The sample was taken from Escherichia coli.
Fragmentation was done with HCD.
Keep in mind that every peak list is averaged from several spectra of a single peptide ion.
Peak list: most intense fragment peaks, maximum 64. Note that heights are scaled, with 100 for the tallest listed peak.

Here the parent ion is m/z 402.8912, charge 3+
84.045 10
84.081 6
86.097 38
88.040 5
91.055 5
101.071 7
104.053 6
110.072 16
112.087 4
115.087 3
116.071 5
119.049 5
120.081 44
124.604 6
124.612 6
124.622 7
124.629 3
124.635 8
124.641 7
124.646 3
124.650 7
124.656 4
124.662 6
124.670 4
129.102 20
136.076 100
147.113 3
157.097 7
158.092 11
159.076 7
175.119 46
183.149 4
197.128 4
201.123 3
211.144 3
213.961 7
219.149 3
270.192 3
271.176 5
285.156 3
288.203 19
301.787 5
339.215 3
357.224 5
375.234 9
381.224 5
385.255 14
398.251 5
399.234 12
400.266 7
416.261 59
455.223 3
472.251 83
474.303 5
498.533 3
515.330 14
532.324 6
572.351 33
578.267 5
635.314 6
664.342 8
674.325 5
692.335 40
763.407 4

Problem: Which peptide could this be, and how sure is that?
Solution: RLSDYGVQLR (firm)

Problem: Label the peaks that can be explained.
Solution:
175.119  y1 +R
288.203  y2 +L
416.261  y3 +Q
515.330  y4 +V
572.351  y5 +G
270.192  b2 +RL
357.224  b3 +S
472.251  b4 +D
635.314  b5 +Y
692.335  b6 +G
158.092  y1-NH3
271.176  y2-NH3
398.251  y3-H2O
399.234  y3-NH3
339.215  b3-H2O
455.223  b4-NH3
674.325  b6-H2O
664.342  a6
129.102  int GV-CO
157.097  int GV
201.123  int LS
285.156  int GVQ
84.045  imm(Q-NH3)
86.097  imm(L/I)
88.040  imm(D)
101.071  imm(Q)
112.087  imm(R-NH3)
136.076  imm(Y)

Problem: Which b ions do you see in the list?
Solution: b2, b3, b4, b5 and b6.

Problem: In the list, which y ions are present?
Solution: y1, y2, y3, y4 and y5.

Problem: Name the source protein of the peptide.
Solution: Small ribosomal subunit protein uS4 (rpsD, P0A7V8), residues 47 to 56.